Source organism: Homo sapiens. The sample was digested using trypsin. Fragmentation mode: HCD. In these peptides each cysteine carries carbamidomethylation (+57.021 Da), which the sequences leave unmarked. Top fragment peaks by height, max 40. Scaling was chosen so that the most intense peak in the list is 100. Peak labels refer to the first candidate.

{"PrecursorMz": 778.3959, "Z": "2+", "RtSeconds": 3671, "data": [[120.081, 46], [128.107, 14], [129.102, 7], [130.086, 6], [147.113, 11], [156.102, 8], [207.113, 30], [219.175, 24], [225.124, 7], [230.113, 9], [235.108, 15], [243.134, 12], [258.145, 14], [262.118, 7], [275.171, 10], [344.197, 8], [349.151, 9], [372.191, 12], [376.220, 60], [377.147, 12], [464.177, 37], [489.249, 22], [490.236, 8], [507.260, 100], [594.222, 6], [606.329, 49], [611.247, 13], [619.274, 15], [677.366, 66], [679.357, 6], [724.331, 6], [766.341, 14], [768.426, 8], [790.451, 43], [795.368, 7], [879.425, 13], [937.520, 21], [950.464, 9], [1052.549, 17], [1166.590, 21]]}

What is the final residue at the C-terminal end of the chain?
It is lysine (K).

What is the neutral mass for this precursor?
1554.777 Da, which is the difference m/z − 1.00728 multiplied by 2.

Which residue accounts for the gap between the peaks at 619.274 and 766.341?
They sit 147.067 apart, and that matches phenylalanine (F) (residue mass 147.068).

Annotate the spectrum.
{"y4": 507.26, "y6": 677.37, "y3": 376.22, "y5": 606.33, "F immonium": 120.08, "y7": 790.45, "int(SFND)": 464.18, "int(SF-CO)": 207.11, "y4-H2O": 489.25, "y10": 1166.59, "y8": 937.52, "y9": 1052.55, "int(SF)": 235.11, "b5": 619.27, "b6": 766.34, "a1": 128.11, "y2-NH3": 258.15, "b7": 879.43, "int(FND)": 377.15, "b2": 243.13, "b3-H2O": 372.19, "y1": 147.11, "y2": 275.17, "b8": 950.46, "int(TQ)": 230.11, "int(SFN)": 349.15, "y4-NH3": 490.24, "b1": 156.10, "b2-H2O": 225.12, "int(FN)": 262.12, "y1-H2O": 129.10, "y1-NH3": 130.09}

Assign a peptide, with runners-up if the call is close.
[Acetyl]-ISFNDFLAVMTQK - secure, 99%

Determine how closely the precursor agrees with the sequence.
The error is +1.3 ppm relative to the theoretical m/z of 778.3949.

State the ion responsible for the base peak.
m/z 507.260: y4, the last 4 residues (MTQK), charge 1+.

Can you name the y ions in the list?
y1, y2, y3, y4, y5, y6, y7, y8, y9 and y10.

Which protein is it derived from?
Centrin-1 (CETN1, Q12798), residues 84 to 96.